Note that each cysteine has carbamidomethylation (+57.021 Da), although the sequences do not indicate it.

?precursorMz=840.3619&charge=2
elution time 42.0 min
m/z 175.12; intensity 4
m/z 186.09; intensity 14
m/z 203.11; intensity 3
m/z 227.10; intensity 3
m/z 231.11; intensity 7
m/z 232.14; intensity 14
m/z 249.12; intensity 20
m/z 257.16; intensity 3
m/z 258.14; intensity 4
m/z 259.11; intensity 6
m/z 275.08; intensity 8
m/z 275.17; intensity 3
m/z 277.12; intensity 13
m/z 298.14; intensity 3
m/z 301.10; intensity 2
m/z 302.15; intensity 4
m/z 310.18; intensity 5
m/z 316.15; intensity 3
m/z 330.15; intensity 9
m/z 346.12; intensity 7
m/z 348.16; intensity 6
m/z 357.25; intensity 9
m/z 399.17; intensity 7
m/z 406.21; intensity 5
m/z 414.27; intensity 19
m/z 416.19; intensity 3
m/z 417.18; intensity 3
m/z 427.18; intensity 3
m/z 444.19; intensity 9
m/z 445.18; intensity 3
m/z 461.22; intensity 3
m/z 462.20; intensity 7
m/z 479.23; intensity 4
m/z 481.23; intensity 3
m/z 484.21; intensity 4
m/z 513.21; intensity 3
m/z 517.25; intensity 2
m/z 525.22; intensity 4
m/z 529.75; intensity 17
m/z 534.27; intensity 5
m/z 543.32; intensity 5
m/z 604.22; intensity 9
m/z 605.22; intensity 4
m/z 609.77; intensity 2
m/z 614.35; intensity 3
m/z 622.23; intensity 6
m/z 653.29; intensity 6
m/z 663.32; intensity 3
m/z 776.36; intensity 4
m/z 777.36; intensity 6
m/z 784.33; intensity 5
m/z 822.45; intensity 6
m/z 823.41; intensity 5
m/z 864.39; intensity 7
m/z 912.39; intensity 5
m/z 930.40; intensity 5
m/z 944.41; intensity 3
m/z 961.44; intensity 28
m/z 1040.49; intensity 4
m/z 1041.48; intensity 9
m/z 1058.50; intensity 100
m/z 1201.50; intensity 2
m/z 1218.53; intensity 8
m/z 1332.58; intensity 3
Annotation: 275.17 = y2 +QK, 406.21 = y3 +M, 534.27 = y4 +Q, 663.32 = y5 +E, 777.36 = y6 +N, 864.39 = y7 +S, 961.44 = y8 +P, 481.23 = y8^2, 1058.50 = y9 +P, 529.75 = y9^2, 1218.53 = y10 +C, 609.77 = y10^2, 1332.58 = y11 +N, 277.12 = b2 +EF, 348.16 = b3 +A, 462.20 = b4 +N, 622.23 = b5 +C, 257.16 = y2-H2O, 258.14 = y2-NH3, 517.25 = y4-NH3, 944.41 = y8-NH3, 1040.49 = y9-H2O, 1041.48 = y9-NH3, 1201.50 = y10-NH3, 259.11 = b2-H2O, 330.15 = b3-H2O, 444.19 = b4-H2O, 604.22 = b5-H2O, 249.12 = a2, 186.09 = int AN, 275.08 = int NC, 346.12 = int ANC, 653.29 = int PPSNEQ
Interpretation: EFANCPPSNEQMQK - 0.99
Share of listed intensity explained: 68%
Bond coverage: 11 of 13
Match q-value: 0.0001
Organism: Bombyx mori
Neutral mass: 1678.709 Da

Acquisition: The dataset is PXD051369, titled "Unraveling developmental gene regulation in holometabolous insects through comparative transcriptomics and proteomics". This sample is of Bombyx mori origin. Sample details: material: whole animal; time: pupa, day 3 post-pupation; stage: pupa. Digestion enzyme: trypsin. Instrument: Orbitrap Exploris 480; fragmentation: HCD.